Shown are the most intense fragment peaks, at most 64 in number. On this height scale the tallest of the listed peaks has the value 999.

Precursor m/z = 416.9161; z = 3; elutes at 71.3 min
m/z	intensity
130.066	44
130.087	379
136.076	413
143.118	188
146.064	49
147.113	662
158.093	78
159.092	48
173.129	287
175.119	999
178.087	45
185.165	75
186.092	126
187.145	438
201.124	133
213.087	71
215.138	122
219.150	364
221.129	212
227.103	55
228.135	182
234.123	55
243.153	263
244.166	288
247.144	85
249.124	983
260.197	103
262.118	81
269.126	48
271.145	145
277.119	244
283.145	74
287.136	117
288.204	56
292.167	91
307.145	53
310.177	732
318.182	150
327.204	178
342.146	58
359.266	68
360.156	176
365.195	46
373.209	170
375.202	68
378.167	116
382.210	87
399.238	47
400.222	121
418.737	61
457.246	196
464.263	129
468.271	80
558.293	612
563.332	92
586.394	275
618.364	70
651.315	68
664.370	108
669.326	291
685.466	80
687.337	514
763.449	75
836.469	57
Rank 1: LSIVGH(cam)LVPEK (prob. 70%); alternatively anything else (prob. 30%)
Measured neutral mass: 1247.726 Da
Explained peaks: y1 (147.113); y1-NH3 (130.087); a2 (173.129); y3 (373.209); b2 (201.124); y8²⁺ (468.271); y7²⁺ (418.737); y7 (836.469)

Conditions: Derived from Bombyx mori. Experimental condition: material: whole animal; time: pupa, day 3 post-pupation; stage: pupa. Digest: trypsin. Fragmentation by HCD; spectra measured on Orbitrap Exploris 480.